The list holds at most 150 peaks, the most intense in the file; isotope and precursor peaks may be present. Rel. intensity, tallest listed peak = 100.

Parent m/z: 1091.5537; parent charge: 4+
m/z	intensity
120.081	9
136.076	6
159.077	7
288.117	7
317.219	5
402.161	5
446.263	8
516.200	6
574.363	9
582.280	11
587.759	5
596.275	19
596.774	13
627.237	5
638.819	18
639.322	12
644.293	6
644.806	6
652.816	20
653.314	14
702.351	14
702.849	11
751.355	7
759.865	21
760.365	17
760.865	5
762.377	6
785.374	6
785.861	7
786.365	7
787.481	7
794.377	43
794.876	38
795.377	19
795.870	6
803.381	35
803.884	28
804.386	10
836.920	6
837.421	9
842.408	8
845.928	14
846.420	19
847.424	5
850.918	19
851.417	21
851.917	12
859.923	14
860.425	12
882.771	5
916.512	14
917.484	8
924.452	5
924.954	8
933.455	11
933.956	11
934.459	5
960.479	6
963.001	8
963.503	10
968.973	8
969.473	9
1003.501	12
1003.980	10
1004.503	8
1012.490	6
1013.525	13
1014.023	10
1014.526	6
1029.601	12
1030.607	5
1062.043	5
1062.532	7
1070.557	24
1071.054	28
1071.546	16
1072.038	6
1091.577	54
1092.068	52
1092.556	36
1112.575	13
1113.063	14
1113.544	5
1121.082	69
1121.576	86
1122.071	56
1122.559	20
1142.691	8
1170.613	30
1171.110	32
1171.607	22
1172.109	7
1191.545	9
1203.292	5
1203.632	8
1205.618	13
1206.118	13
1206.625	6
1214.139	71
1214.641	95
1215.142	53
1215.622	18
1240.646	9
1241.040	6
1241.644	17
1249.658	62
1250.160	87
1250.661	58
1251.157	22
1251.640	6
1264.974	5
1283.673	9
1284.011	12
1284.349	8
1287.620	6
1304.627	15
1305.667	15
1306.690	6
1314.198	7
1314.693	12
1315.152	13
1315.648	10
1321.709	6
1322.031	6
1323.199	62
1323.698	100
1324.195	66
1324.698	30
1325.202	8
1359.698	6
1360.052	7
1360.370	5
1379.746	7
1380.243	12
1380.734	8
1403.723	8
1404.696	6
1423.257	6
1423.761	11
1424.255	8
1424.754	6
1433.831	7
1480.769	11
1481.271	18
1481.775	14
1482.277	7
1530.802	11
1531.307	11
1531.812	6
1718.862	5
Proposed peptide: TGENNGAIDRYIVDSLFASVTNTNFDDKYLIENVKEGLK (prob. 99%)
PTMs: none | Backbone bonds with an ion: 27 of 38 | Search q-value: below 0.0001 | Protein match: Hydroxylamine reductase (hcp, Q6LZA9) | Species: Methanococcus maripaludis | Measured neutral mass: 4362.186 Da
Explained peaks:
m/z 317.22: y3
m/z 446.26: y4
m/z 574.36: y5
m/z 787.48: y7
m/z 916.51: y8
m/z 1029.60: y9
m/z 1142.69: y10
m/z 1433.83: y12
m/z 963.00: y16++
m/z 1013.53: y17++
m/z 1070.56: y18++
m/z 1121.08: y19++
m/z 1170.61: y20++
m/z 1214.14: y21++
m/z 1249.66: y22++
m/z 1323.20: y23++
m/z 1379.75: y24++
m/z 1423.26: y25++
m/z 1480.77: y26++
m/z 1112.58: y29+++
m/z 1240.65: y32+++
m/z 159.08: b2
m/z 288.12: b3
m/z 402.16: b4
m/z 516.20: b5
m/z 1191.55: b11
m/z 596.28: b11++
m/z 1304.63: b12
m/z 652.82: b12++
m/z 1403.72: b13
m/z 702.35: b13++
m/z 759.87: b14++
m/z 803.38: b15++
m/z 1718.86: b16
m/z 859.92: b16++
m/z 933.46: b17++
m/z 968.97: b18++
m/z 1012.49: b19++
m/z 1062.04: b20++
m/z 1205.62: y21-NH3++
m/z 1314.20: y23-H2O++
m/z 1314.69: y23-NH3++
m/z 627.24: b7-NH3
m/z 587.76: b11-NH3++
m/z 1287.62: b12-NH3
m/z 644.29: b12-NH3++
m/z 751.36: b14-NH3++
m/z 794.38: b15-H2O++
m/z 850.92: b16-H2O++
m/z 924.45: b17-H2O++
m/z 924.95: b17-NH3++
m/z 960.48: b18-NH3++
m/z 1003.50: b19-H2O++
m/z 1003.98: b19-NH3++
m/z 120.08: immonium F
m/z 136.08: immonium Y
m/z 596.77: b11++ iso1
m/z 653.31: b12++ iso1
m/z 702.85: b13++ iso1
m/z 760.37: b14++ iso1
m/z 760.87: b14++ iso2
m/z 794.88: b15-H2O++ iso1
m/z 795.38: b15-H2O++ iso2
m/z 803.88: b15++ iso1
m/z 804.39: b15++ iso2
m/z 851.42: b16-H2O++ iso1
m/z 851.92: b16-H2O++ iso2
m/z 860.43: b16++ iso1
m/z 933.96: b17++ iso1
m/z 934.46: b17++ iso2
m/z 963.50: y16++ iso1
m/z 969.47: b18++ iso1
m/z 1014.02: y17++ iso1
m/z 1014.53: y17++ iso2
m/z 1030.61: y9 iso1
m/z 1071.05: y18++ iso1
m/z 1121.58: y19++ iso1
m/z 1122.07: y19++ iso2
m/z 1171.11: y20++ iso1
m/z 1171.61: y20++ iso2
m/z 1172.11: y20++ iso3
m/z 1206.12: y21-NH3++ iso1
m/z 1206.63: y21-NH3++ iso2
m/z 1214.64: y21++ iso1
m/z 1215.14: y21++ iso2
m/z 1250.16: y22++ iso1
m/z 1250.66: y22++ iso2
m/z 1251.16: y22++ iso3
m/z 1323.70: y23++ iso1
m/z 1324.20: y23++ iso2
m/z 1324.70: y23++ iso3
m/z 1380.24: y24++ iso1
m/z 1380.73: y24++ iso2
m/z 1423.76: y25++ iso1
m/z 1424.26: y25++ iso2
m/z 1424.75: y25++ iso3
m/z 1481.27: y26++ iso1
m/z 1481.78: y26++ iso2
m/z 1482.28: y26++ iso3

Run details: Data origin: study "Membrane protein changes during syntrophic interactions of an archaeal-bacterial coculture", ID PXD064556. Species in the dataset: Nitratidesulfovibrio vulgaris str. Hildenborough and Methanococcus maripaludis S2. Conditions of this sample: treatment: monoculture; material: whole cells; medium: CCMA medium, anaerobic, 37 °C; time: stationary phase. Digestion: trypsin. Fragmentation by HCD; spectra measured on Orbitrap Exploris 480.